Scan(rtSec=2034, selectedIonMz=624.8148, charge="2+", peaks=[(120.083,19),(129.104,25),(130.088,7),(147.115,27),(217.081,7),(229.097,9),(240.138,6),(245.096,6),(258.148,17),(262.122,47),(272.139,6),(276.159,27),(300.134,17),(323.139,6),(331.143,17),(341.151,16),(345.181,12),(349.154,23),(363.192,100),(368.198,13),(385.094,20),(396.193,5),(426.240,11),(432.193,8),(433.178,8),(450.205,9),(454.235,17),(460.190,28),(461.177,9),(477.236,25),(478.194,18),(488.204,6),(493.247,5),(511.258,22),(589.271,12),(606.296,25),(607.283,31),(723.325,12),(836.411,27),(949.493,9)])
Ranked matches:
  GGNAILSTDASDK, probability 0.90
Monoisotopic mass: 1247.5994 Da | Error: +12.6 ppm | Share of listed intensity explained: 20% | Source protein: Carbamate kinase (arcC, A0AAW9JQ06) | Residues: 11-23 | Residues whose order the peaks leave open: G1-N3, S7-D12
Ions assigned:
147.115 → y(1)
836.411 → y(8)
129.104 → y(1)-H2O
300.134 → b(4)
723.325 → y(7)
229.097 → b(3)
949.493 → y(9)
130.088 → y(1)-NH3
272.139 → a(4)
396.193 → b(5)-NH3

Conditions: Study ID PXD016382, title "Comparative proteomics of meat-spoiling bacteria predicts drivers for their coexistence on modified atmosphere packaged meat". Sample conditions: material: bacterial cells; medium: meat simulation medium; time: exponential growth phase. Proteolytic enzyme: trypsin. Fragmentation was carried out by HCD, with Q Exactive HF-X as the instrument.